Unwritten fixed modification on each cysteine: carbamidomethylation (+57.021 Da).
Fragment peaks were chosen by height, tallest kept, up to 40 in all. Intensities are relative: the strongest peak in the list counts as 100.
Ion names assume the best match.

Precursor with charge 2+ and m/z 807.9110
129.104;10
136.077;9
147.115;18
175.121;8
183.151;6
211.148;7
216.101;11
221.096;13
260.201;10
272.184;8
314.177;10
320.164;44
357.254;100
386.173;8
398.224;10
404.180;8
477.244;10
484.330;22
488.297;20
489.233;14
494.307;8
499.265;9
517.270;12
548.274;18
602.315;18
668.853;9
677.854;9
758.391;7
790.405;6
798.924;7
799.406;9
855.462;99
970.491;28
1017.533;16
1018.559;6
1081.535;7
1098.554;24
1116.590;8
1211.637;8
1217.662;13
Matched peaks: 175.121 (y1); 489.233 (y4); 602.315 (y5); 855.462 (y8); 970.491 (y9); 1098.554 (y10); 1211.637 (y11); 404.180 (b4); 517.270 (b5); 1081.535 (y10-NH3); 386.173 (b4-H2O); 799.406 (precursor-NH3^2)
Best match: STTNLQDPGVLGCPR
Estimated confidence: confident
Modifications: only the fixed ones
Theoretical neutral mass: 1613.7832 Da
Error: +15.0 ppm
Explained intensity: 36%
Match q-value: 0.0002
Protein's organism: Homo sapiens
Termini: one end was not made by the enzyme

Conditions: The sample comes from Homo sapiens. Conditions of this sample: strain: HK-2; material: cells. The peptides result from digestion with trypsin. Instrument = Q Exactive; fragmentation = HCD.